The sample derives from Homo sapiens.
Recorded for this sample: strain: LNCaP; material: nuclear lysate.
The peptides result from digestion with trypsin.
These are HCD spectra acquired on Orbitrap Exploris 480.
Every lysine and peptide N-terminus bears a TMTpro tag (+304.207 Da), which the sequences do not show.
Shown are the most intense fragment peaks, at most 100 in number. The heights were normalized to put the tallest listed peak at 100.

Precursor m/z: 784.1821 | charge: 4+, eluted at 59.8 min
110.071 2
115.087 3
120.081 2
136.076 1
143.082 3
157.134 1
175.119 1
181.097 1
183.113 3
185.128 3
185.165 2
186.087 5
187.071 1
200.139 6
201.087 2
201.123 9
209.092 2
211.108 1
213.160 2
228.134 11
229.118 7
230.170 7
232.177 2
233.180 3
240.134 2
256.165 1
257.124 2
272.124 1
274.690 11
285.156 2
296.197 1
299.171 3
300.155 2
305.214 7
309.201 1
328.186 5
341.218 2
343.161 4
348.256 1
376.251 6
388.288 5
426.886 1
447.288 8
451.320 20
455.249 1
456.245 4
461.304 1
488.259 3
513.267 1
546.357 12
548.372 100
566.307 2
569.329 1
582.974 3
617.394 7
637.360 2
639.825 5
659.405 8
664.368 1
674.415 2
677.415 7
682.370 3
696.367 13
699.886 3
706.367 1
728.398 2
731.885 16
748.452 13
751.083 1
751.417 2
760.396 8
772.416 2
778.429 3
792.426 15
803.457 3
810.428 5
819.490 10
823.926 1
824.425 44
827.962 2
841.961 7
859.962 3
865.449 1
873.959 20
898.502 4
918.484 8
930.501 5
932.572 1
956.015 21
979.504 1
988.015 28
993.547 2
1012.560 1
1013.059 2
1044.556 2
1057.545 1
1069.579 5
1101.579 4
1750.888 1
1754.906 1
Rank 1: AAVAGEDGRM(ox)IAGQVLDINLAAEPK
Posterior probability: 0.99
PTMs: oxidation on M10; Molecular formula: C123[13C]14H231N33[15N]4O43S; Calculated mass: 3132.7098 Da; Intensity explained: 77%; Taxon: Homo sapiens; Residues whose order the peaks leave open: G8-R9
Fragment annotation:
115.087  int AA-28
143.082  int AA
157.134  int IA-28
185.128  int IA
185.165  int VL-28
186.087  int GQ
187.071  int GE
200.139  int QV-28
201.087  int AE
201.123  int LD-28
213.160  int VL
228.134  int QV
229.118  int LD
256.165  int LAA
257.124  int AGQ
272.124  int AAE
274.690  y2(2+)
285.156  int GQV
299.171  int NLA
305.214  intact tag
328.186  int VLD
341.218  int QVL
343.161  int DIN
348.256  a1
376.251  b1
447.288  b2
451.320  y1
456.245  int QVLD
546.357  b3
548.372  y2
566.307  b9(2+)
617.394  b4
639.825  b10(2+)
659.405  y3-18
674.415  b5
677.415  y3
696.367  b11(2+)
731.885  b12(2+)
748.452  y4
760.396  b13(2+)
803.457  b6
819.490  y5
824.425  b14(2+)
827.962  y13-17(2+)
865.449  b15-17(2+)
873.959  b15(2+)
918.484  b7
930.501  b16(2+)
932.572  y6
979.504  b17-17(2+)
988.015  b17(2+)
993.547  y16-17(2+)
1044.556  b18(2+)
1101.579  b19(2+)